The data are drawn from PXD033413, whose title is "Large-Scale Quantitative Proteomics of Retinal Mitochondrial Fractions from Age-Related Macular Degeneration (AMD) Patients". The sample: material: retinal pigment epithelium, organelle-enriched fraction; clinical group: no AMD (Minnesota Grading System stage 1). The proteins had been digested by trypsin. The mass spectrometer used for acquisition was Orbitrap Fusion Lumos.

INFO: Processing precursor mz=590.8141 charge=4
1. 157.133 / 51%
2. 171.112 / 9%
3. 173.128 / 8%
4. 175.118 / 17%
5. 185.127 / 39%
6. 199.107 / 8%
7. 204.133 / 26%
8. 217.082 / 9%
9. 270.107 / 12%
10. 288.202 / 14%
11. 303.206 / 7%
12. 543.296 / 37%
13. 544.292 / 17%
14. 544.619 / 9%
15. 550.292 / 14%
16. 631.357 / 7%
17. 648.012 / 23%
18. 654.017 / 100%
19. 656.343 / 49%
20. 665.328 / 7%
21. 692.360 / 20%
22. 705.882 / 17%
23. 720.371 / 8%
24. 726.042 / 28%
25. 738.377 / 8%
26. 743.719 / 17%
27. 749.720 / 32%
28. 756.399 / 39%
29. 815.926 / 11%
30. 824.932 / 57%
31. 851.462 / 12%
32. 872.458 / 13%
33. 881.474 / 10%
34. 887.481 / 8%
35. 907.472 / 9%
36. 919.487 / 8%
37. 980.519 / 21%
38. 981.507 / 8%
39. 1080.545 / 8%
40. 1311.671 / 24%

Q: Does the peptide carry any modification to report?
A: Yes. Modification entry: carbamidomethylation on C19.

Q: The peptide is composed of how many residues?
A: Its length is 22 residues.

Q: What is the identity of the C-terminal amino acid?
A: Lysine, written K.

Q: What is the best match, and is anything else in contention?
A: IATDPTIHTVPEGRPVNVC(cam)VGK
Estimated confidence: near certain

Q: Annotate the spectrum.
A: a2 = 157.133 | internal PT-28 = 171.112 | b2 = 185.127 | internal PT = 199.107 | y2 = 204.133 | internal TD = 217.082 | y3 = 303.206 | y10(2+) = 543.296 | y15(3+) = 550.292 | y18(3+) = 654.017 | y12(2+) = 656.343 | y19(3+) = 692.360 | y13(2+) = 705.882 | y20(3+) = 726.042 | y21(3+) = 749.720 | y14(2+) = 756.399 | y15-18(2+) = 815.926 | y15(2+) = 824.932 | y8 = 872.458 | y16(2+) = 881.474 | y18(2+) = 980.519 | y12 = 1311.671

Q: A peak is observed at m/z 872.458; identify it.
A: Ion y8 is the peak at m/z 872.458: the last 8 residues (PVNVCVGK), charge 1+.

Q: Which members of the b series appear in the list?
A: b2.